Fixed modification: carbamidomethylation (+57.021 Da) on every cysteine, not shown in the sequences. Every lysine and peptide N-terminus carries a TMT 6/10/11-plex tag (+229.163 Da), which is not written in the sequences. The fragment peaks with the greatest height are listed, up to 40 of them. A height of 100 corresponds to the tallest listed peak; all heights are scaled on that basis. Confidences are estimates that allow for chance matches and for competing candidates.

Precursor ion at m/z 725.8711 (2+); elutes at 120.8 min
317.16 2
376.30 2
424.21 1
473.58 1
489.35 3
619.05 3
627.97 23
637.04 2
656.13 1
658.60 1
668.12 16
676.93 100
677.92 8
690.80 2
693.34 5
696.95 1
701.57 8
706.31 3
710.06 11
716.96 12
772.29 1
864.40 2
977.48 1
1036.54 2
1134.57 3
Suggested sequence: SPS[+79.9663]TIS[+79.9663]LK - medium; or SPST[+79.9663]IS[+79.9663]LK - very low
From protein: Protein piccolo (Pclo, Q9QYX7)
Location: 126-133
Organism: Mus musculus
Precursor neutral mass: 1449.728 Da
Assignments (first sequence): 317.16 [b1], 376.30 [y1], 489.35 [y2], 676.93 [parent-98^2], 716.96 [parent-18^2], 864.40 [b6-98], 977.48 [b7-98], 1036.54 [y7-98], 1134.57 [y7]

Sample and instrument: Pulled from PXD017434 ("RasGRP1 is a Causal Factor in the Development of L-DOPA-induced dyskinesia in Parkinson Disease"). The sample was obtained from Mus musculus. Experimental condition: material: striatum; treatment: L-DOPA; extract: phosphopeptide enrichment (Fe-NTA). The proteins underwent trypsin digestion. The fragmentation method was CID, and the measurements were made on Orbitrap Fusion. The fragment scans are low resolution (about ±0.5 m/z).